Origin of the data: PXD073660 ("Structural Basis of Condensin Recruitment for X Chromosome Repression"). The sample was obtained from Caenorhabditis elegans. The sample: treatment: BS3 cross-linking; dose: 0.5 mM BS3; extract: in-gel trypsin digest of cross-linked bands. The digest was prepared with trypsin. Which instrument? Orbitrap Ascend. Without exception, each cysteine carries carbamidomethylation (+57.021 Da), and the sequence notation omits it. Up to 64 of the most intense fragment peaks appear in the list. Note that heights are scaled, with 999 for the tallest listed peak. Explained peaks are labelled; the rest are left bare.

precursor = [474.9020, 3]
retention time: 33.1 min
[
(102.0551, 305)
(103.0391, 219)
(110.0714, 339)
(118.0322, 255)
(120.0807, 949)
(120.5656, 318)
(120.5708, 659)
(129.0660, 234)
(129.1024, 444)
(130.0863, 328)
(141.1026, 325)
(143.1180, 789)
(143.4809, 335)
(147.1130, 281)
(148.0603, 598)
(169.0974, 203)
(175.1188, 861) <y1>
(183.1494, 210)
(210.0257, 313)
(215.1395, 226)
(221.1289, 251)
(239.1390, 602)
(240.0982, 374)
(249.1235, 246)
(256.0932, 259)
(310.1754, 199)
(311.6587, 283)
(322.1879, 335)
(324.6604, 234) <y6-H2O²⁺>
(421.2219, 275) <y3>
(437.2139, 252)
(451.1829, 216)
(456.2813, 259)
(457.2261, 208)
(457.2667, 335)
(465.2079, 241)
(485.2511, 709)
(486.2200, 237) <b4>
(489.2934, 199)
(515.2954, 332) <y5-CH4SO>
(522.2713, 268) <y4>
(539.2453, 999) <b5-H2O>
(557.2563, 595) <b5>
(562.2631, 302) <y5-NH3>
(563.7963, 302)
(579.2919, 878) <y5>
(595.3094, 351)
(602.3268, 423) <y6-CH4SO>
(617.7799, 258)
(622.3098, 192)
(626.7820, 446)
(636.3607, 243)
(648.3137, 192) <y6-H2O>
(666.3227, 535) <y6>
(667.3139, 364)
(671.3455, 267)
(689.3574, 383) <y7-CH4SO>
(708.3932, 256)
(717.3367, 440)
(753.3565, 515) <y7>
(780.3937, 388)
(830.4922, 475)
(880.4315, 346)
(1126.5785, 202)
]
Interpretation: [Acetyl]-QIDSALSSGTVM[Oxidation]R (0.80)
Precursor neutral mass: 1421.684 Da